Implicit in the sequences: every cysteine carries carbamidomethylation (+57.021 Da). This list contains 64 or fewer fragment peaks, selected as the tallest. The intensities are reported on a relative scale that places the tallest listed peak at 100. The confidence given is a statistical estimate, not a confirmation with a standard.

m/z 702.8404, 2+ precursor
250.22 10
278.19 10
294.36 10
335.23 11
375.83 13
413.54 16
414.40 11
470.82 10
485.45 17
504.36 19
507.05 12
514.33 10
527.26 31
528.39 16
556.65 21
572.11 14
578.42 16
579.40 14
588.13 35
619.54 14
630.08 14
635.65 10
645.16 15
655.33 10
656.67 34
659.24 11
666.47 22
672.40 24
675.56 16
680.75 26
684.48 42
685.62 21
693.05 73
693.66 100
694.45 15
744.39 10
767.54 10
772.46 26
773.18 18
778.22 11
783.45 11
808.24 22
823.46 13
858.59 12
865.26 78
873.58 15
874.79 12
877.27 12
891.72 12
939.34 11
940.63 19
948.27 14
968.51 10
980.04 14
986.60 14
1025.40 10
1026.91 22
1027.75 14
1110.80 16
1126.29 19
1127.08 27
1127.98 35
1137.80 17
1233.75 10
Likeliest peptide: NYNDELQFLDK[+6.0201]
Assignment confidence: fairly high, 95%
PTMs: a heavy SILAC label on K11
Monoisotopic mass: 1403.6664 Da
Intensity explained: 18%
Bond coverage: 3 of 10
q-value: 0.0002
Source protein: RNA-splicing ligase RtcB homolog (Rtcb, Q99LF4)
Organism: Mus musculus
Neutral mass: 1403.666 Da
Order not shown by the fragments: N1-Y2, N3-L6, Q7-L9, D10-K11
Fragment ions:
656.67,y5
1127.98,y9
278.19,b2
1137.80,b9
1110.80,y9-NH3
250.22,a2
693.66,prec-H2O++

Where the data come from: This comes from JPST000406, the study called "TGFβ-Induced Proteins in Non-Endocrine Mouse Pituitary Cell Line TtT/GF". The analysed material came from Mus musculus. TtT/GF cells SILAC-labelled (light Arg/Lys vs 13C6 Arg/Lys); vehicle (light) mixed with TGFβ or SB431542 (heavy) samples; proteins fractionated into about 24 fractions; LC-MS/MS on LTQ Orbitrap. Sample details: strain: TtT/GF; material: cultured cells; silac mix: vehicle (light) and TGFβ (heavy); fraction: fraction 2. Cleavage enzyme: trypsin. Spectra were acquired on LTQ Orbitrap. Fragment m/z values are accurate only to about 0.5.